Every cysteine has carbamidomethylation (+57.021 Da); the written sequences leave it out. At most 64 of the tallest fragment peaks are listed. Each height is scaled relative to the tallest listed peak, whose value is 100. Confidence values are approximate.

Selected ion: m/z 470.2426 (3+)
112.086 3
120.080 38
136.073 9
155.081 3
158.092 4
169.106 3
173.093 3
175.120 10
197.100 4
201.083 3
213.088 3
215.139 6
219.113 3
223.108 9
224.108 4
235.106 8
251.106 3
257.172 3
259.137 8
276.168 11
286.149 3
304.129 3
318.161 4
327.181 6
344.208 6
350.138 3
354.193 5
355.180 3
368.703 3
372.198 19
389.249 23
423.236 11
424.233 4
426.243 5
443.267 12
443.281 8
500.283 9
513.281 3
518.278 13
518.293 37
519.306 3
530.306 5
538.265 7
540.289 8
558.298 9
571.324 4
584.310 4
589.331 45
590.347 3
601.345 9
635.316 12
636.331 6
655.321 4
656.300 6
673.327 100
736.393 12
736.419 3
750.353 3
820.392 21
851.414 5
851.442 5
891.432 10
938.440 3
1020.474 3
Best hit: RGASVSDFAEITR
Certainty: almost certain, 99%
Also possible: none
Mods: none
Molecular formula: C59H97N19O21
Precursor error: -3.3 ppm
Backbone bonds with an ion: 8 of 12
Neutral mass: 1407.706 Da
Stretches of unproven order: R1-S4, V5-S6
What each peak is:
b7: 673.327
y5: 589.331
immonium F: 120.080
y4: 518.293
y3: 389.249
b8: 820.392
b4: 372.198
y6: 736.393
y2: 276.168
y1: 175.120
b9: 891.432
b6: 558.298
y4-H2O: 500.283
y2-NH3: 259.137
b6-H2O: 540.289
internal IT: 215.139
b7-NH3: 656.300
a4: 344.208
b4-H2O: 354.193
y7: 851.414
a6: 530.306
b7-H2O: 655.321
y1-NH3: 158.092
y5-H2O: 571.324
b2-NH3: 197.100
internal FA: 219.113
internal AE-CO: 173.093
b10: 1020.474
immonium R-NH3: 112.086
y6++: 368.703
a3: 257.172
internal AE: 201.083
internal SDF: 350.138

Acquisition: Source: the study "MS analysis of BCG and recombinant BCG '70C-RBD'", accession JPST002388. Sample details: organism: Mycobacterium bovis BCG; medium: Sauton medium; extract: SDS-PAGE gel band, in-gel trypsin digest. Proteolysis was carried out with trypsin. Acquisition was done on TripleTOF 5600.